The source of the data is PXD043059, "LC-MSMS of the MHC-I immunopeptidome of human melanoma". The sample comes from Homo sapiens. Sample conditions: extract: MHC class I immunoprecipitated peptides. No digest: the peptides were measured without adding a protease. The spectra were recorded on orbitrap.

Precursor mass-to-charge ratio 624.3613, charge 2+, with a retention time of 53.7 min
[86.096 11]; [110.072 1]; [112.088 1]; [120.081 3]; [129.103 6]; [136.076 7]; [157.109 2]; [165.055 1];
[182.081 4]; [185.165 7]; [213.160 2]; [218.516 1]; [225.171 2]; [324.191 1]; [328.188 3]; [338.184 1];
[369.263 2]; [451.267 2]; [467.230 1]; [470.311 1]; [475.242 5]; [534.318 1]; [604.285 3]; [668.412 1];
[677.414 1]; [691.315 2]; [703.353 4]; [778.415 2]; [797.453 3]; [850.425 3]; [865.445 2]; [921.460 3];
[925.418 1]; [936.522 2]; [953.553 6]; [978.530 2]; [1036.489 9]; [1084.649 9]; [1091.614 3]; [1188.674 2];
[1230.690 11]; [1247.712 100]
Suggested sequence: RLLSPTERLY
Estimated confidence: confident
Modified residues: none
Formula: C56H94N16O16
Monoisotopic mass: 1246.7034 Da
Precursor mass error: +3.7 ppm
Bond coverage: 8 of 9
Measured neutral mass: 1246.708 Da
Assignments: [(182.081, "y1"), (451.267, "y3"), (778.415, "y6"), (865.445, "y7"), (978.530, "y8"), (1091.614, "y9"), (470.311, "b4"), (668.412, "b6"), (797.453, "b7"), (953.553, "b8"), (936.522, "b8-17"), (1247.712, "p"), (86.096, "L/I immonium"), (112.088, "R-17 immonium"), (136.076, "Y immonium")]
Looks chimeric with: LVDAFVEHRY (2+), giving b2 213.160, b3 328.188, y2 338.184, y3 475.242, y4 604.285, y5 703.353, y6 850.425, y7 921.460, y8 1036.489